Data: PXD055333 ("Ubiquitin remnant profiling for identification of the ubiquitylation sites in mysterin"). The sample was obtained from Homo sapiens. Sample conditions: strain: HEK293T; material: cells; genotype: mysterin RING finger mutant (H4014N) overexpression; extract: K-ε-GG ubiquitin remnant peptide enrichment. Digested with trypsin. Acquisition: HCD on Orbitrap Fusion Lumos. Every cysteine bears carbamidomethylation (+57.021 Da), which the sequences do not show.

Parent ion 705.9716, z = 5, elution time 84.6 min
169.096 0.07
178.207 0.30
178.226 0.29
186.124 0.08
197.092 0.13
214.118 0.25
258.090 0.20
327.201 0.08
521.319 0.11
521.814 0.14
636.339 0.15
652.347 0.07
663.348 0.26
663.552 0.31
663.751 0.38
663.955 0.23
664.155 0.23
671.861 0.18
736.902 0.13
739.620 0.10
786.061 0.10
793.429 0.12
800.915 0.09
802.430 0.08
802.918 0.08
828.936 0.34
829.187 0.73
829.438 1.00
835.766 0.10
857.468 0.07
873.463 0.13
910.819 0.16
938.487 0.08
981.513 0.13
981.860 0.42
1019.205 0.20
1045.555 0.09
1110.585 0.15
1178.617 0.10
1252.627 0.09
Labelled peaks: 521.319 y9²⁺ | 636.339 y11²⁺ +DD | 671.861 y12²⁺ +A | 938.487 y15²⁺ +YQK(+114.04) | 1045.555 y17²⁺ +TL | 1178.617 y19²⁺ +HE | 786.061 y19³⁺ | 981.513 y25³⁺ | 1019.205 y26³⁺ +I | 214.118 b2 +VN | 663.348 y12-NH3²⁺ | 197.092 b2-NH3 | 186.124 a2 | 327.201 int. IGGV
Best match: VNPCIGGVILFHETLYQK(+114.04)ADDGRPFPQVIK (probable, 85%) / anything else (unlikely, 15%)
PTMs: a diglycine remnant of ubiquitin on K18 | Molecular formula: C160H249N43O45S | Matched intensity: 24% | Bonds covered: 9 of 29 | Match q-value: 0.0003 | Source protein: Fructose-bisphosphate aldolase A (ALDOA, P04075) | Position in protein: 70-99 | Measured neutral mass: 3524.822 Da | Residues whose order the peaks leave open: V1-N2, P3-C4, G6-F11, H12-E13, T14-L15, Y16-K18, G22-K30